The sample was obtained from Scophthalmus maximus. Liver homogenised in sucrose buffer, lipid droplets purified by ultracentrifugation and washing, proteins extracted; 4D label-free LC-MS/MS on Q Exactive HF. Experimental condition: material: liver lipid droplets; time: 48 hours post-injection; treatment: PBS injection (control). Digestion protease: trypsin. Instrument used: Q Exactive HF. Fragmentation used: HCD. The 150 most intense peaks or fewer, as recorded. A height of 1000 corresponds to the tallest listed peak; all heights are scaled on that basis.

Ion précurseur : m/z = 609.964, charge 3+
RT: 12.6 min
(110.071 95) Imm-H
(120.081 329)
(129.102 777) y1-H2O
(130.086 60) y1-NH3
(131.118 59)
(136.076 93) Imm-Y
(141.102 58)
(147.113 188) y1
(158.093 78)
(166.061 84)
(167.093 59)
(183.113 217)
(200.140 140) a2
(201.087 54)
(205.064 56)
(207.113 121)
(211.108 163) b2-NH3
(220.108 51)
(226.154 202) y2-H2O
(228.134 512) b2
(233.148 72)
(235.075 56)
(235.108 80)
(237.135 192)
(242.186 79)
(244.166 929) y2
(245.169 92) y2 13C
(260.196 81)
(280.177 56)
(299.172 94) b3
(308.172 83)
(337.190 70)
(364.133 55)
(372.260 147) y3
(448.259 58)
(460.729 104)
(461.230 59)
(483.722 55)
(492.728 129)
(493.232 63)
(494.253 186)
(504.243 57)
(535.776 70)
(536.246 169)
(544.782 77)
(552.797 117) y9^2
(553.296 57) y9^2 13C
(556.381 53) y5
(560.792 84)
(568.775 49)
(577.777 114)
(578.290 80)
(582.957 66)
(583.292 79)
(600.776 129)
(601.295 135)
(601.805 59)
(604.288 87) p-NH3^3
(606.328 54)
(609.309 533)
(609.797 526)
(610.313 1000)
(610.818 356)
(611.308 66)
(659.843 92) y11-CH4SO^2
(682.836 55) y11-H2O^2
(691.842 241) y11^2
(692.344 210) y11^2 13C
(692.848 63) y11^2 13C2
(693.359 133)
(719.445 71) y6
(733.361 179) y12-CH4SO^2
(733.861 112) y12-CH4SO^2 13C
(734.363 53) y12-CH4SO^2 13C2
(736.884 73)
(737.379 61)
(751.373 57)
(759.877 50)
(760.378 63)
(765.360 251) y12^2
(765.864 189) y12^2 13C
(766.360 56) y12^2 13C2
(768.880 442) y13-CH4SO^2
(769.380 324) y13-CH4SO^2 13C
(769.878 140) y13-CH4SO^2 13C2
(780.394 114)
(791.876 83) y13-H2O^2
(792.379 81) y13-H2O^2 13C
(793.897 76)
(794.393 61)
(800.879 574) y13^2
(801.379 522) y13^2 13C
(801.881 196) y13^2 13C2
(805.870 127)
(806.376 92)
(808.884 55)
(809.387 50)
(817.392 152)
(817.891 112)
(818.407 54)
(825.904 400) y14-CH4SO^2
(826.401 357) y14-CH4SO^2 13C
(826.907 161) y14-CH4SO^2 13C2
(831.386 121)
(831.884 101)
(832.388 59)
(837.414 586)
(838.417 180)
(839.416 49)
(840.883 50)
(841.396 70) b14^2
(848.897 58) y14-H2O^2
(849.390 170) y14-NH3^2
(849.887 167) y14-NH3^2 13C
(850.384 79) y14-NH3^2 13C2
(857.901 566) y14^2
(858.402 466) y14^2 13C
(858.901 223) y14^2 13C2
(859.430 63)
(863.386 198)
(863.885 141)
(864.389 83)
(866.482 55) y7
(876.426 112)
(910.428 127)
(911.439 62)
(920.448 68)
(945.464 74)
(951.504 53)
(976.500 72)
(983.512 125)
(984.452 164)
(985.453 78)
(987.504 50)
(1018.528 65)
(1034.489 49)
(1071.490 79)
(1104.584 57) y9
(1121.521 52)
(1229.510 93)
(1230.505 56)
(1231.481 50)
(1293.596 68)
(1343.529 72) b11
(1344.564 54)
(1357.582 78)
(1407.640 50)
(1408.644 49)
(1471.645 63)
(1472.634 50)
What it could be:
#1 INAM[Oxidation]YDHTM[Oxidation]YALKPK | 99%
Molecular formula: C81H126N20O24S2
Theoretical neutral mass: 1826.8695 Da
Matched intensity: 49%
Backbone bonds with an ion: 12 of 14
Measured neutral mass: 1826.870 Da